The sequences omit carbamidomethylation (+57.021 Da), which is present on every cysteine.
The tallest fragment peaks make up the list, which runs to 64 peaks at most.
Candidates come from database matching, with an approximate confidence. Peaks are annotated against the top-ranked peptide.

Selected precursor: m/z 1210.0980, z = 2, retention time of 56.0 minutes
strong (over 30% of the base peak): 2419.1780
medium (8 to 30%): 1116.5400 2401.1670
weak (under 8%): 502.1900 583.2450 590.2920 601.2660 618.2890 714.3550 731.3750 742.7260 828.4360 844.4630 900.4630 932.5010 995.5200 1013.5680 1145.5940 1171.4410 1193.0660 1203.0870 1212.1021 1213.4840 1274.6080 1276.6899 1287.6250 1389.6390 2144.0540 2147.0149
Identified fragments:
* 502.1900 = b4-NH3
* 590.2920 = a5
* 601.2660 = b5-NH3
* 618.2890 = b5
* 714.3550 = b6-NH3
* 731.3750 = b6
* 844.4630 = b7
* 1116.5400 = y9
* 1145.5940 = b10
* 1274.6080 = y11
* 1389.6390 = y12
* 2144.0540 = y19
* 2419.1780 = prec
Sequence: QFQDVLLSVN[Deamidated]GTPGNFYDYLK
Est. probability: 90%
Mods: deamidation on N10
Calculated monoisotopic mass: 2418.1743 Da
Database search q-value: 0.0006

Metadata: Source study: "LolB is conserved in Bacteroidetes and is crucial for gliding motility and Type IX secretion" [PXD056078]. The sample was sourced from Flavobacterium johnsoniae. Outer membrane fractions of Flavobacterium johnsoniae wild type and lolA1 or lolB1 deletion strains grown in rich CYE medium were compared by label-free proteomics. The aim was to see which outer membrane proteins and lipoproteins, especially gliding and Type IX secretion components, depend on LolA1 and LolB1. Digestion: trypsin. Acquisition was done on timsTOF Pro.